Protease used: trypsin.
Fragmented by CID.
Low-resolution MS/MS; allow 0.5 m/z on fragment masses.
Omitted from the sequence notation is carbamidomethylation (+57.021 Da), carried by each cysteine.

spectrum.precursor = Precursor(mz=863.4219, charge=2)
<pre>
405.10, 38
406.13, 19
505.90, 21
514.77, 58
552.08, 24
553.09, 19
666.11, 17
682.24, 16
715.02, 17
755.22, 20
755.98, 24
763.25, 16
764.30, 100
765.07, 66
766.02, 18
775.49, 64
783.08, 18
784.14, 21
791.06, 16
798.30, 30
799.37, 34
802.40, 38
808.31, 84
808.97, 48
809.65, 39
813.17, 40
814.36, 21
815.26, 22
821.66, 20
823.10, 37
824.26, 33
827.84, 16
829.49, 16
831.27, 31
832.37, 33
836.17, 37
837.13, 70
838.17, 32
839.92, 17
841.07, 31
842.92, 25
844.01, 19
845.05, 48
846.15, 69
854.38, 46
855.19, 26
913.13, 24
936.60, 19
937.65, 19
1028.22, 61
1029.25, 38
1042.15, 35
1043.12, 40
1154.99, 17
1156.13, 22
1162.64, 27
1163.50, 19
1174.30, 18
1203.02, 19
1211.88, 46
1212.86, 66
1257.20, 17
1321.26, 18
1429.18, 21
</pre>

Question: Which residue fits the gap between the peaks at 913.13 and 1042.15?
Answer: The residue mass of glutamate (E) is 129.04, which matches the gap of 129.02.

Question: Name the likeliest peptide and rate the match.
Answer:
#1 VVVGDTLEDM(ox)VFNSGK (high, 99%)

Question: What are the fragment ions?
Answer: 405.10 is y4, 552.08 is y5, 666.11 is b7-H2O, 764.30 is y14++, 798.30 is y7, 813.17 is b8, 814.36 is b8 isotope, 854.38 is precursor-H2O++, 913.13 is y8, 1042.15 is y9, 1174.30 is b11, 1321.26 is b12

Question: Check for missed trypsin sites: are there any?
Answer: Missed cleavages: none.

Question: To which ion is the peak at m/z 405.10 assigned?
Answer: The identity of the m/z 405.10 peak is y4: the last 4 residues (NSGK), charge 1+.